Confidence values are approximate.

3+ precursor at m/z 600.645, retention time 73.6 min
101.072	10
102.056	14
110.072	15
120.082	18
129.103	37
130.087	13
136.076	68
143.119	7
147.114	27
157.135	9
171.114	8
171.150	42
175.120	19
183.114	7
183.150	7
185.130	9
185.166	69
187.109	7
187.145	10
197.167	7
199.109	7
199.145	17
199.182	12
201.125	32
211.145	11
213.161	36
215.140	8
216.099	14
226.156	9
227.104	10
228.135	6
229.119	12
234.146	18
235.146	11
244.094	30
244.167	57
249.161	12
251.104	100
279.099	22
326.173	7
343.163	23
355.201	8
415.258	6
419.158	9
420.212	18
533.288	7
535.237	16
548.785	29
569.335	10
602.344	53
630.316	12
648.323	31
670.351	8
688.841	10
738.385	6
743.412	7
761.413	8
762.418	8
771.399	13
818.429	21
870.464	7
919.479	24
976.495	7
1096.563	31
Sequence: VVNEVYPEVTHVVC[Carbamidomethyl]R [confident]
Modified residues: carbamidomethylation on C14 | Explained intensity: 26% | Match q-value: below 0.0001 | From protein: RNA polymerase II subunit A C-terminal domain phosphatase (CAALFM_C307460WA, Q5ADU9) | Protein positions: 554-568 | Measured neutral mass: 1798.913 Da
Fragment annotation:
* 102.056 = imm E
* 110.072 = imm H
* 136.076 = imm Y
* 171.150 = a2
* 175.120 = y1
* 199.145 = b2
* 326.173 = internal-PEV
* 343.163 = internal-VNE
* 533.288 = y4
* 548.785 = y9(2+)
* 630.316 = y10(2+)
* 670.351 = y5
* 771.399 = y6
* 870.464 = y7
* 1096.563 = y9

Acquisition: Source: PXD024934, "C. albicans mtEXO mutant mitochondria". Sampled organism(s): Candida albicans. The protein sample was treated with trypsin for digestion. Instrument: LTQ Orbitrap Elite (fragmentation by HCD).